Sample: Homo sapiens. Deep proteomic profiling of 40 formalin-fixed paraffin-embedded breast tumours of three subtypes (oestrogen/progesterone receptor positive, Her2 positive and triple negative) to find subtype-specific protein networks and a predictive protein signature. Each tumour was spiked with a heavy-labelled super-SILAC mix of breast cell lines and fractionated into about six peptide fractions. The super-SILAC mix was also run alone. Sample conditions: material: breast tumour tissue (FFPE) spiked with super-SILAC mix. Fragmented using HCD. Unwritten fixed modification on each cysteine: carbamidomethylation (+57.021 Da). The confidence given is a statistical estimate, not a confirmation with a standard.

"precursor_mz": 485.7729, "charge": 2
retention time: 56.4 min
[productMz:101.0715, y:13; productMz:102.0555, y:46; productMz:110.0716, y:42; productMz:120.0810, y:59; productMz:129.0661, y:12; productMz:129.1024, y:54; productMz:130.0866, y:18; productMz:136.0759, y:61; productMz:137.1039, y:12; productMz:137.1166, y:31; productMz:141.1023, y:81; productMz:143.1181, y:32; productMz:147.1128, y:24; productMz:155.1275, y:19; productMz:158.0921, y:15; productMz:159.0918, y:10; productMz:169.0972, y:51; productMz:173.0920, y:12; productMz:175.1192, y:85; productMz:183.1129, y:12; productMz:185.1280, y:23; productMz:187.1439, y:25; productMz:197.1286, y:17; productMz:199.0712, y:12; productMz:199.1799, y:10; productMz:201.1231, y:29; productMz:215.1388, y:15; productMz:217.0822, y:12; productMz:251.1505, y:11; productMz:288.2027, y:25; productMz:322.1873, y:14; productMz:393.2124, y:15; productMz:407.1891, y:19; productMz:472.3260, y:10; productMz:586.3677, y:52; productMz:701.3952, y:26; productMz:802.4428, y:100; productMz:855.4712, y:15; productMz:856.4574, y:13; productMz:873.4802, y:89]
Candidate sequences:
1. PATDNALLR (99%)
Molecular formula: C41H71N13O14; Calculated mass: 969.5243 Da; Precursor error: +7.1 ppm; Share of listed intensity explained: 52%; Cleavages seen: 7 of 8; Protein match: Cadherin-13 (CDH13, P55290); Order not fixed by the main ion series: A6-L7
Explained peaks:
802.4428 y7+
873.4802 y8+
175.1192 y1+
141.1023 a2+
586.3677 y5+
169.0972 b2+
701.3952 y6+
288.2027 y2+
185.1280 internal AL
393.2124 y7-NH3++
855.4712 y8-H2O+
158.0921 y1-NH3+
856.4574 y8-NH3+
173.0920 internal AT
199.0712 internal TD-H2O
217.0822 internal TD
472.3260 y4+